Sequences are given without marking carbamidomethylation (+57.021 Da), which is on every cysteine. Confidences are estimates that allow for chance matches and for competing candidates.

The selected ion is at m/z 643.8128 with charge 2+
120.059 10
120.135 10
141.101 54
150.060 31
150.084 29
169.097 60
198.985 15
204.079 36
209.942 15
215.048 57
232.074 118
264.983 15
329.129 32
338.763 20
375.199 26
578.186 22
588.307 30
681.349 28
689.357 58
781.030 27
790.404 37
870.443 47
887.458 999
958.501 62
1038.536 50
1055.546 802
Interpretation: ACPAPTTNVNNK
ID confidence: near certain, 99%
Alternative assignments: none in contention
Molecular formula: C52H87N17O19S | Precursor mass error: +2.0 ppm | Intensity explained: 86% | Bond coverage: 7 of 11 | Neutral mass: 1285.611 Da | Cleavage: one end was not made by the enzyme | Order not fixed by the main ion series: A1-C2, N8-V9, N10-K12
Matched peaks: 375.199 y3, 588.307 y5, 689.357 y6, 790.404 y7, 887.458 y8, 958.501 y9, 1055.546 y10, 232.074 b2, 329.129 b3, 204.079 a2, 141.101 internal-PA-CO, 169.097 internal-PA

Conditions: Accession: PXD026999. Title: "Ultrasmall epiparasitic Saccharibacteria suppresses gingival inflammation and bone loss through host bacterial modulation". Organism(s): Schaalia odontolytica. The study asks how association with the ultrasmall epibiont Saccharibacteria (TM7) changes its host bacterium Schaalia odontolytica XH001 and its ability to induce periodontal inflammation. Cell wall proteomes of XH001 cultures with and without the TM7 epibiont (5 biological replicates each) were compared by nanoLC-MS/MS. Recorded for this sample: material: cell wall; medium: brain heart infusion (BHI) broth; time: 24 h growth; extract: mutanolysin-released cell wall proteins. Enzymatic digestion was performed using trypsin. MS instrument: Orbitrap Fusion.